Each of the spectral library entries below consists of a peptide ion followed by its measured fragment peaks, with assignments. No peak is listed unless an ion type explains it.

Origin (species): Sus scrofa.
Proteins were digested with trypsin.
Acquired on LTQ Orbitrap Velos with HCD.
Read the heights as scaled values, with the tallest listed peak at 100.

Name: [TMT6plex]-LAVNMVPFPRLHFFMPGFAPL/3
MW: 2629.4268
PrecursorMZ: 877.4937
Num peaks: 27
120.082 13 F immonium
141.104 3 int. AP-CO
155.083 9 int. PG
169.099 4 int. AP
229.157 100 y2
230.175 8 intact tag
286.125 2 int. MPG
300.195 9 y3
302.153 15 int. PGF
315.263 5 a1
343.258 11 b1
373.191 12 int. PGFA
414.296 13 b2
513.366 9 b3
601.341 6 y6
627.410 23 b4
730.462 3 a5
748.434 2 int. PFPRLH
758.453 21 b5
802.979 9 b12 2+
857.524 15 b6
950.050 14 b14 2+
1015.572 23 b15 2+
1092.609 5 b17 2+
1101.642 2 b8
1166.144 9 b18 2+
1201.661 11 b19 2+
Posterior probability: 0.99

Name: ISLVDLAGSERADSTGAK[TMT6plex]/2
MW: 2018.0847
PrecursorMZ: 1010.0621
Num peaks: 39
173.130 27 a2
183.114 13 b2-H2O
185.166 10 int. LV-CO
201.125 60 b2
213.162 6 int. LV
229.119 7 int. DL
230.172 100 intact tag
296.199 70 b3-H2O
300.195 8 int. SLV
314.210 13 b3
328.189 30 int. LVD
376.278 55 y1
385.282 7 a4
413.277 8 b4
415.222 25 int. SLVD
447.316 15 y2
504.338 33 y3
510.295 14 b5-H2O
528.307 21 b5
605.387 18 y4
654.347 6 y11 2+
689.865 9 y12 2+
692.420 73 y5
737.407 5 y13-H2O 2+
746.408 95 y13 2+
807.447 18 y6
853.457 6 y15 2+
878.483 23 y7
910.000 7 y16 2+
953.519 9 y17 2+
1001.053 18 prec-H2O 2+
1017.559 7 y8-NH3
1290.661 14 y11-NH3
1307.685 12 y11
1327.697 47 b13
1361.690 10 y12-NH3
1378.724 13 y12
1491.811 8 y13
1606.839 11 y14
Posterior probability: 0.99